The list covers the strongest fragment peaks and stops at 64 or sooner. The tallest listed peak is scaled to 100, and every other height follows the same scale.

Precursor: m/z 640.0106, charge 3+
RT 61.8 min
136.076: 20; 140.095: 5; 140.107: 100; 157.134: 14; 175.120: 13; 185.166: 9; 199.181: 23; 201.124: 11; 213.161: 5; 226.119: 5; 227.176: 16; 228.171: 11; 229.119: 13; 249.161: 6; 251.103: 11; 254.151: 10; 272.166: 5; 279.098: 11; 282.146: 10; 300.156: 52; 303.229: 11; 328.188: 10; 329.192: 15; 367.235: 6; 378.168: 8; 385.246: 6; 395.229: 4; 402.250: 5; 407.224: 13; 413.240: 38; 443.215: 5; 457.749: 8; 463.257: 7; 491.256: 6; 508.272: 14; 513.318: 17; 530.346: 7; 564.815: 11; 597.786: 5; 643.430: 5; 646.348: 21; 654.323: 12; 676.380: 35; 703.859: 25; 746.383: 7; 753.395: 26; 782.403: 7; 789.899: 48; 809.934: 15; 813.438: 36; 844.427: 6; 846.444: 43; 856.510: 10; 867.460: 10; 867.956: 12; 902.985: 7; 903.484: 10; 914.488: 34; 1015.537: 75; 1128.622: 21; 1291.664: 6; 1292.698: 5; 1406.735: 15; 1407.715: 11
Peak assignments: 175.12 -> y1 +R | 329.19 -> y3 +GP | 513.32 -> y4 +K[+56.0262] | 676.38 -> y5 +Y | 813.44 -> y6 +H | 407.22 -> y6^2 | 914.49 -> y7 +T | 457.75 -> y7^2 | 1015.54 -> y8 +T | 508.27 -> y8^2 | 1128.62 -> y9 +I | 564.82 -> y9^2 | 646.35 -> y10^2 +Y | 703.86 -> y11^2 +D | 753.40 -> y12^2 +V | 809.93 -> y13^2 +L | 867.46 -> y14^2 +D | 300.16 -> b2 +K[+56.0262]D | 413.24 -> b3 +L | 903.48 -> b7 | 282.15 -> b2-18 | 395.23 -> b3-18 | 157.13 -> a1 | 385.25 -> a3 | 185.17 -> int. LV-28 | 201.12 -> int. DL-28 | 213.16 -> int. LV | 229.12 -> int. DL | 251.10 -> int. DY-28 | 279.10 -> int. DY | 328.19 -> int. DLV | 378.17 -> int. VDY | 443.22 -> int. DLVD | 491.26 -> int. LVDY | 136.08 -> immonium Y | 867.96 -> y14^2 isotope
Possible sequences:
- K[+56.0262]DLVDYITTHYK[+56.0262]GPR | moderate, 80%
- [+56.0262]-KDLVDYITTHYK[+56.0262]GPR | very weak, 5%
The peaks do not settle the modification site.

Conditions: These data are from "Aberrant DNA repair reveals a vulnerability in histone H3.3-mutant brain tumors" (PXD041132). The sample comes from Homo sapiens. Recorded for this sample: strain: U2OS; material: cells (histone gel bands from total extract). Proteins were proteolysed with trypsin. The spectra come from Q Exactive HF, and fragmentation was by HCD.